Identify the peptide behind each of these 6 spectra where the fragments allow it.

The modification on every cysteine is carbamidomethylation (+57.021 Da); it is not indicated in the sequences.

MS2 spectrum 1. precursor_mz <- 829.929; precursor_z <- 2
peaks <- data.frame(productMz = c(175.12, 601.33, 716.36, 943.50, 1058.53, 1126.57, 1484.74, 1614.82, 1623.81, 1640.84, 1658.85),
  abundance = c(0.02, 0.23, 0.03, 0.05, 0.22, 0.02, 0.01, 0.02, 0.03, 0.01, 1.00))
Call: GR(me)GFTPVVDDPVTER
How sure: doubtful
Fragment ions: y1 (175.12); y5 (601.33); y6 (716.36); y10 (1126.57); b9 (943.50); b10 (1058.53); b14 (1484.74); precursor (1658.85)

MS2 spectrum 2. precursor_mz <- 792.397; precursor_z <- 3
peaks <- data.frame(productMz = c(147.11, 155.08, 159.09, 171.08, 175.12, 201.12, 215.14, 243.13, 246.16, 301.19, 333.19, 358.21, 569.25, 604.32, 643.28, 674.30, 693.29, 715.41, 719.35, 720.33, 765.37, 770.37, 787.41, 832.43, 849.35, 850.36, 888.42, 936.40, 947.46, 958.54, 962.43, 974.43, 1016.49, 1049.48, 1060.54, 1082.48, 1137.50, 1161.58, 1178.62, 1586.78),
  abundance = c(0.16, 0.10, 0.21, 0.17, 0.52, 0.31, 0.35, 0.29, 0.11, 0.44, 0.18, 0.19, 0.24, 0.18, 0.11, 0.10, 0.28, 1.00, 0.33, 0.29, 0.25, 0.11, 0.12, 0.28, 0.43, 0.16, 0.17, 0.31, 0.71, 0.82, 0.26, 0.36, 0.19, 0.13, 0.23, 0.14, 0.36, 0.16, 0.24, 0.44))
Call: IESSSPTVVEGQTLDLN(deam)CVVAR
How sure: fairly confident
Share of listed intensity explained: 28%
Bond coverage: 9 of 21
Protein's organism: Homo sapiens
Residues whose order the peaks leave open: I1-E2, S3-Q12, C18-V20
Fragment ions: y1 (175.12); y2 (246.16); y5 (604.32); y6 (719.35); y7 (832.43); y8 (947.46); y9 (1060.54); y10 (1161.58); b2 (243.13); a2 (215.14)

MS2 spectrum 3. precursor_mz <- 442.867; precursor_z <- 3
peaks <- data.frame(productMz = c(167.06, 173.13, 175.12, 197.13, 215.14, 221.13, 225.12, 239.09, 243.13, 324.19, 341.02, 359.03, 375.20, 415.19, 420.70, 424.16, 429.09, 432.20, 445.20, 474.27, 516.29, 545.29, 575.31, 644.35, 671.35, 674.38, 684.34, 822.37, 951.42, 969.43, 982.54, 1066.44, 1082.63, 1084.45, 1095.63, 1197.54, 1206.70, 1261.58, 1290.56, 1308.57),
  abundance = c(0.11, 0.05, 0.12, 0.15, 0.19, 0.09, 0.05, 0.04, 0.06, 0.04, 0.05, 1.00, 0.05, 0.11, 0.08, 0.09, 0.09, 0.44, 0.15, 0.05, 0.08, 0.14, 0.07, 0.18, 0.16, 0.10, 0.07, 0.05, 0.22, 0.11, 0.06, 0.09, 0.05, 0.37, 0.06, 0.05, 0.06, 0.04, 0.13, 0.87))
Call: ELDESLQVAER with a calcium ion in place of two protons (+37.947 Da) (unlocalised)
How sure: fairly confident
Protein's organism: Homo sapiens
Fragment ions: y1 (175.12); y3 (375.20); y4 (474.27); y8 (969.43); y9 (1084.45); y10 (1197.54); b2 (243.13); y8-H2O (951.42); y9-H2O (1066.44); b2-H2O (225.12); a2 (215.14)

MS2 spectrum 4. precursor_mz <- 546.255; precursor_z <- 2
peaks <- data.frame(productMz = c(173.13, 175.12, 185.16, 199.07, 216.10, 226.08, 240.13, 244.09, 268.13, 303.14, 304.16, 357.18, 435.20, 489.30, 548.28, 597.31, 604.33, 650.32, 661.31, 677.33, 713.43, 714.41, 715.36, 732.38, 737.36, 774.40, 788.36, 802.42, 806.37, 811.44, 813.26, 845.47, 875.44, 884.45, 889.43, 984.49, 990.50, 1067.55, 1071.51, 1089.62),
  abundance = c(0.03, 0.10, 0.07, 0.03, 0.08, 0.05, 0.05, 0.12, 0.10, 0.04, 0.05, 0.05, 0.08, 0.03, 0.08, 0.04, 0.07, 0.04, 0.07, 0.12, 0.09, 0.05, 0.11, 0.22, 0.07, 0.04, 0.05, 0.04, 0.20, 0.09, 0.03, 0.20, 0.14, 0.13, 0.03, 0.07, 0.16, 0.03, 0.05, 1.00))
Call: EK(fo)EELMER
How sure: leaning
Not ruled out: (fo)-EKEELMER [doubtful]
Fragment ions, taking the likeliest candidate: y1 (175.12); y2 (304.16); y3 (435.20); y4 (548.28); y5 (677.33); y6 (806.37); b2-H2O (268.13)

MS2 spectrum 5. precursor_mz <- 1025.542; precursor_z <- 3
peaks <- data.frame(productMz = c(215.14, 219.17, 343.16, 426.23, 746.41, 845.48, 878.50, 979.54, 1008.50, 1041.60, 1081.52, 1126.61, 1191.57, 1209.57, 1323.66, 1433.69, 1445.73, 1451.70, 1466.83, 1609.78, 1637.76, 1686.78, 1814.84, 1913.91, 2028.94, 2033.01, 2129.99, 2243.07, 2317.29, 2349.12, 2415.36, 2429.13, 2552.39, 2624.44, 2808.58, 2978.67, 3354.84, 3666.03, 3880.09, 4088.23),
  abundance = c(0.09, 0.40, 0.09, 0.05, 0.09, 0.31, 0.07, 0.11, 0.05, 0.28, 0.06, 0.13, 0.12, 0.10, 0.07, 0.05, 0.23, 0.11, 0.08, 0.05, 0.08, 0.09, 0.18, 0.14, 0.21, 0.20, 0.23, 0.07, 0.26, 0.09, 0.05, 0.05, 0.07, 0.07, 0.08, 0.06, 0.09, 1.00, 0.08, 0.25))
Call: VEK(me)FDLVPVPTNLYGDFFTGDAYVILK
How sure: doubtful
Not ruled out: VE(me)KFDLVPVPTNLYGDFFTGDAYVILK [doubtful]; VEKFD(me)LVPVPTNLYGDFFTGDAYVILK [doubtful]
Fragment ions, taking the likeliest candidate: y8 (878.50); y9 (979.54); y10 (1126.61); y13 (1445.73); b6 (746.41); b7 (845.48); b9 (1041.60); b13 (1466.83); y18-H2O++ (1008.50); int. PTNL (426.23)

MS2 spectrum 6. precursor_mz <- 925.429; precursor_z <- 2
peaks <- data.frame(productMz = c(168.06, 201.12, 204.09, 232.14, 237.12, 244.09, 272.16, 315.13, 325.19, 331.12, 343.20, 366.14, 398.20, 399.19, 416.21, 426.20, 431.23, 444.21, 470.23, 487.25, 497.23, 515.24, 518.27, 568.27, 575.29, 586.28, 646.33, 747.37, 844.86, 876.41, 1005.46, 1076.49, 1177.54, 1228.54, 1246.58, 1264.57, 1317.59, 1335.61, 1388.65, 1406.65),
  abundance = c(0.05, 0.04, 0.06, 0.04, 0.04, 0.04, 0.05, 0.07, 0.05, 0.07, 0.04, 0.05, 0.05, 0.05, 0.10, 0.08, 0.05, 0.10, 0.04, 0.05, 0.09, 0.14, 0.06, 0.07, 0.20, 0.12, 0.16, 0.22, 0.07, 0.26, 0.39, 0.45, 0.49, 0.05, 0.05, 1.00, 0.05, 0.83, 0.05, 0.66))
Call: AGN(deam)SLAASTAEETAGSAQGR
How sure: fairly confident
Share of listed intensity explained: 90%
Bond coverage: 15 of 19
Protein's organism: Homo sapiens
Residues whose order the peaks leave open: A1-N3, A17-Q18, G19-R20
Fragment ions: y2 (232.14); y4 (431.23); y5 (518.27); y6 (575.29); y7 (646.33); y8 (747.37); y9 (876.41); y10 (1005.46); y11 (1076.49); y12 (1177.54); y13 (1264.57); y14 (1335.61); y15 (1406.65); b3 (244.09); b4 (331.12); b5 (444.21); b6 (515.24); b7 (586.28); y14-H2O (1317.59); b5-H2O (426.20); b6-H2O (497.23); b7-H2O (568.27); a5 (416.21); a6 (487.25); int. SL (201.12); int. SLA (272.16); int. SLAA (343.20)

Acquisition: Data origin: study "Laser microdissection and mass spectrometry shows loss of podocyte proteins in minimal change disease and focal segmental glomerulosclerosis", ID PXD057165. Derived from Homo sapiens. FFPE kidney sections on PEN slides, deparaffinized; glomeruli laser-microdissected; proteins extracted by heating at 98°C in Tris/zwittergent, reduced with TCEP, alkylated with iodoacetamide, digested with trypsin/LysC; label-free LC-MS/MS on Q Exactive. The protein sample was treated with trypsin for digestion. Acquisition was done on Q Exactive.